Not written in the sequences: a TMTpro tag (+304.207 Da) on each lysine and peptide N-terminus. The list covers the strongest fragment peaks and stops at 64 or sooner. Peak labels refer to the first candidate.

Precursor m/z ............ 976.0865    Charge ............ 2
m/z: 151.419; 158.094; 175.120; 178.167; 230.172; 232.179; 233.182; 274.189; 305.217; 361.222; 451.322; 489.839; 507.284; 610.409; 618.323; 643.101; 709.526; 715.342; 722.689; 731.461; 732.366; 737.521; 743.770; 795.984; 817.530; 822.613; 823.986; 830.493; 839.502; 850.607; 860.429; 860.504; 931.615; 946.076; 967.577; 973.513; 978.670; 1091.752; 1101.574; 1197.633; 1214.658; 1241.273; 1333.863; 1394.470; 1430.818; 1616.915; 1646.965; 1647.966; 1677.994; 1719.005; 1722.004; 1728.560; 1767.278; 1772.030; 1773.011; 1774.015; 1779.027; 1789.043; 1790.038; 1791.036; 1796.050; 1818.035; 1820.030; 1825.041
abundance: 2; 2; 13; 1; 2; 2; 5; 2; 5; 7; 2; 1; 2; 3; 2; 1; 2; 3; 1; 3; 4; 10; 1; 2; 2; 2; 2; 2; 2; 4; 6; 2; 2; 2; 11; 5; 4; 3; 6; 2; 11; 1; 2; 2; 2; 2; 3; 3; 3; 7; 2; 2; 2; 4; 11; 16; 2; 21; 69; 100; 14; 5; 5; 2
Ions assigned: 175.120 is y1, 274.189 is y2, 361.222 is y3, 618.323 is y5, 732.366 is y6, 860.429 is y7, 973.513 is y8, 1101.574 is y9, 1214.658 is y10, 737.521 is b1, 850.607 is b2, 978.670 is b3, 1091.752 is b4, 610.409 is b5++, 1333.863 is b6, 731.461 is b7++, 795.984 is b8++, 1677.994 is b9, 839.502 is b9++, 158.094 is y1-NH3, 715.342 is y6-NH3, 1197.633 is y10-NH3, 830.493 is b9-H2O++, 709.526 is a1, 822.613 is a2, 967.577 is precursor-NH3++, 305.217 is cleaved tag
Interpretation: KLQLQNQESVR, 0.99
Theoretical neutral mass: 1950.1508 Da; Backbone bonds with an ion: 10 of 10; Source protein: SRC kinase signaling inhibitor 1 (Srcin1, A0A571BG39); Species: Mus musculus; Neutral mass: 1950.158 Da; Stretches of unproven order: none

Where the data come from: The sample was sourced from Mus musculus. Sample conditions: run type: fraction series; material: hippocampus; fraction: 13. Proteins were cut into peptides with trypsin. Mass spectrometer Orbitrap Exploris 480, fragmentation HCD.